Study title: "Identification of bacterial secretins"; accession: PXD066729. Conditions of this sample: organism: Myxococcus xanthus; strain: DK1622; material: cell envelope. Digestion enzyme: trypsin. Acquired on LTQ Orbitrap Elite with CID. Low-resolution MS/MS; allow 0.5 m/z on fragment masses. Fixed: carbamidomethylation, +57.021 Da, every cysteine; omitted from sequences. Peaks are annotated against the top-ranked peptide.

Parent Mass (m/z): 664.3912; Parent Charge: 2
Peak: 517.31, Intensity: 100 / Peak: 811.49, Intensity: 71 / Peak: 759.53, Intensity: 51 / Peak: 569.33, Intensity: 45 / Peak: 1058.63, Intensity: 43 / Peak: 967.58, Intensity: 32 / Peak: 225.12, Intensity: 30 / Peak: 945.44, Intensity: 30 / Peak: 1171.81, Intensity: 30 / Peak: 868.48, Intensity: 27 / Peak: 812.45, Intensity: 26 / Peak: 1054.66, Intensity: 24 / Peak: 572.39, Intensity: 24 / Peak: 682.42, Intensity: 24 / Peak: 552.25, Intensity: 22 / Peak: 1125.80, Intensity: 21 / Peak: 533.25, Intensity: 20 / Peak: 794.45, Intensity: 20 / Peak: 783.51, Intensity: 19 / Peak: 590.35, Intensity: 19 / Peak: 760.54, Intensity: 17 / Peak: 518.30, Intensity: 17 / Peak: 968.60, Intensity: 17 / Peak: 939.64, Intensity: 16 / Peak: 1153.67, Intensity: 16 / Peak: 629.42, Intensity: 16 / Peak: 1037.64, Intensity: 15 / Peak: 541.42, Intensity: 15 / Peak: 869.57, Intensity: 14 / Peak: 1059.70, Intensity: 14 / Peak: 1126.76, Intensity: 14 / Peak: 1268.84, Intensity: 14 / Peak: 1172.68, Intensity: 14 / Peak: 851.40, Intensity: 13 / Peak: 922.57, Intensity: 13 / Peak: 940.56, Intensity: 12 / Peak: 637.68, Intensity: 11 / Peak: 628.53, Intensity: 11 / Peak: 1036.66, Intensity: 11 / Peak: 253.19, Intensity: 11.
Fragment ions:
| m/z | ion |
|---|---|
| 517.31 | y5 |
| 759.53 | y7 |
| 945.44 | y9 |
| 1058.63 | y10 |
| 1171.81 | y11 |
| 569.33 | b5 |
| 682.42 | b6 |
| 811.49 | b7 |
| 868.48 | b8 |
| 967.58 | b9 |
| 1054.66 | b10 |
| 1153.67 | b11 |
| 629.42 | y6-NH3 |
| 253.19 | b2-NH3 |
| 552.25 | b5-NH3 |
| 794.45 | b7-NH3 |
| 851.40 | b8-NH3 |
| 1036.66 | b10-H2O |
| 1037.64 | b10-NH3 |
| 541.42 | a5 |
| 783.51 | a7 |
| 518.30 | y5 isotope |
| 760.54 | y7 isotope |
| 812.45 | b7 isotope |
| 869.57 | b8 isotope |
| 968.60 | b9 isotope |
| 1059.70 | y10 isotope |
| 1172.68 | y11 isotope |
Best candidate: RLLGEIEGVSVR
ID confidence: high
Mods: none
Formula: C57H102N18O18
Calculated monoisotopic mass: 1326.7619 Da
Error: +4.4 ppm
Backbone bonds with an ion: 10 of 11
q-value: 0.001
Source protein: Protein transporter, outer bacterial membrane secretin (Secretin) family (MXAN_3106, Q1D7R4)